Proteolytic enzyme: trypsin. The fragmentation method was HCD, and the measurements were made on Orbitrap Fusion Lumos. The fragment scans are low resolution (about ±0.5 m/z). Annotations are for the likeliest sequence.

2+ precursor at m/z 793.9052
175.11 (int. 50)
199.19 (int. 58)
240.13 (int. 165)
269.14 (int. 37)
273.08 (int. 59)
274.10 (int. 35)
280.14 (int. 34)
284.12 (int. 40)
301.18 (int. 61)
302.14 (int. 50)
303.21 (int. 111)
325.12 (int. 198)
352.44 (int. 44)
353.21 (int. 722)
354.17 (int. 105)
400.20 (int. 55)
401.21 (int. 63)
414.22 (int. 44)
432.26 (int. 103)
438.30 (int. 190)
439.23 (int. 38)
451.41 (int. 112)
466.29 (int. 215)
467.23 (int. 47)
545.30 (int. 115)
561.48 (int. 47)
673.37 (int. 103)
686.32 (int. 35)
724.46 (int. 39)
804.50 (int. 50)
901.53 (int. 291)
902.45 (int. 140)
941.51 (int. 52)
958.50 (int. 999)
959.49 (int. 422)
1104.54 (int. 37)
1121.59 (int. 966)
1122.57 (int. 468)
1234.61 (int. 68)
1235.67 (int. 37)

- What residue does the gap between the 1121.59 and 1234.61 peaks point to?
  Gap of 113.02 observed, consistent with residue mass 113.08 for leucine or isoleucine (L/I).

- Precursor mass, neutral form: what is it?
  It is 1585.796 Da, since (m/z − 1.00728) × 2 gives that value.

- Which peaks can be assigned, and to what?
  175.11 is y1, 303.21 is y2, 432.26 is y3, 545.30 is y4, 673.37 is y5, 804.50 is y6, 901.53 is y7, 451.41 is y7++, 958.50 is y8, 1121.59 is y9, 561.48 is y9++, 1234.61 is y10, 240.13 is b2, 353.21 is b3, 466.29 is b4, 686.32 is b6, 414.22 is y3-H2O, 941.51 is y8-NH3, 1104.54 is y9-NH3, 325.12 is a3, 438.30 is a4, 354.17 is b3 isotope, 467.23 is b4 isotope, 902.45 is y7 isotope, 959.49 is y8 isotope, 1122.57 is y9 isotope, 1235.67 is y10 isotope

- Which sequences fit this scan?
  [Gln->pyro-Glu]-QQLIYGPMQIEQR [0.99]

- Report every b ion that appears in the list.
  b2, b3, b4 and b6.